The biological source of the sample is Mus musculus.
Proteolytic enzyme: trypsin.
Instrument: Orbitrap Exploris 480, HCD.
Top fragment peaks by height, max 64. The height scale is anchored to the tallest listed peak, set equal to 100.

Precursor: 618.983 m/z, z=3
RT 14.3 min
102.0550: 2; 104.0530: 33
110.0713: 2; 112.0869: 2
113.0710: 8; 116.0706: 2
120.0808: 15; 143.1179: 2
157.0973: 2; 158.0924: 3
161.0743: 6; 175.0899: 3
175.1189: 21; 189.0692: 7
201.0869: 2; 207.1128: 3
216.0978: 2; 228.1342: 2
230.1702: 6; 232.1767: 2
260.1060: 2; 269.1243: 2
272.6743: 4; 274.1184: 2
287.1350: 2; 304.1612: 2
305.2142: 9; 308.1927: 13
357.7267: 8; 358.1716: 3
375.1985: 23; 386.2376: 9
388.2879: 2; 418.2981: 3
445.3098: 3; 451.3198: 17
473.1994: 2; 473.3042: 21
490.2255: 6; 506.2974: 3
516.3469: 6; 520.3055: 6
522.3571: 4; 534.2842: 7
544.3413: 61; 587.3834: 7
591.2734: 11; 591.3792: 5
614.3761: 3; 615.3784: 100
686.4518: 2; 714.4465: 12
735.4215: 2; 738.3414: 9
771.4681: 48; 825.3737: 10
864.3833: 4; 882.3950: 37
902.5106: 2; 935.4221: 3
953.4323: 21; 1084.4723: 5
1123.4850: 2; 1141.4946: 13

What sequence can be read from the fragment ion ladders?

Precursor m/z 618.983, charge 3+, neutral mass 1853.927 Da.

Beginning at water plus a proton (19.018), read the y ions from the C-terminus:
y1 175.1189: +156.1011 = R
y2 304.1612: +129.0423 = E
y3 375.1985: +71.0373 = A
y4 490.2255: +115.0270 = D
y5 591.2734: +101.0479 = T
y6 738.3414: +147.0680 = F
y7 825.3737: +87.0323 = S
y8 882.3950: +57.0213 = G
y9 953.4323: +71.0373 = A
y10 1084.4723: +131.0400 = M
y11 1141.4946: +57.0223 = G
Spacing between the final y ion and MH+: 713.44 = an unresolved gap

b ladder as read from the N-terminus, with a proton (1.007) as the base:
b2 473.3042: +472.2969 = maybe A + P, after taking off the terminal +304.21; order not shown
b3 544.3413: +71.0371 = A
b4 615.3784: +71.0371 = A
b5 714.4465: +99.0681 = V
b6 771.4681: +57.0216 = G
b7 902.5106: +131.0425 = M

Putting the steps together: [472.2969]AAVGMAGSFTDAER. This is not a full sequence.

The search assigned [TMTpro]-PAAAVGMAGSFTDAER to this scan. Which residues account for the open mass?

The gap of 472.2969 is [TMTpro]-PA, calculated 472.297.
Calculated mass 1853.927 Da; observed 1853.927 Da.

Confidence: 99%
What each peak is: 175.1189 [y1 +R]; 304.1612 [y2 +E]; 375.1985 [y3 +A]; 490.2255 [y4 +D]; 591.2734 [y5 +T]; 738.3414 [y6 +F]; 825.3737 [y7 +S]; 882.3950 [y8 +G]; 953.4323 [y9 +A]; 1084.4723 [y10 +M]; 1141.4946 [y11 +G]; 473.3042 [b2 +[TMTpro]-PA]; 544.3413 [b3 +A]; 615.3784 [b4 +A]; 714.4465 [b5 +V]; 771.4681 [b6 +G]; 902.5106 [b7 +M]; 158.0924 [y1-NH3]; 287.1350 [y2-NH3]; 358.1716 [y3-NH3]; 473.1994 [y4-NH3]; 864.3833 [y8-H2O]; 935.4221 [y9-H2O]; 1123.4850 [y11-H2O]; 445.3098 [a2]; 516.3469 [a3]; 587.3834 [a4]; 686.4518 [a5]; 157.0973 [VG internal]; 161.0743 [GM-CO internal]; 189.0692 [GM internal]; 201.0869 [AE internal]; 216.0978 [AGS internal]; 228.1342 [AVG internal]; 260.1060 [GMA internal]; 102.0550 [imm. E]; 104.0530 [imm. M]; 112.0869 [imm. R-NH3]; 120.0808 [imm. F]; 305.2142 [cleaved tag]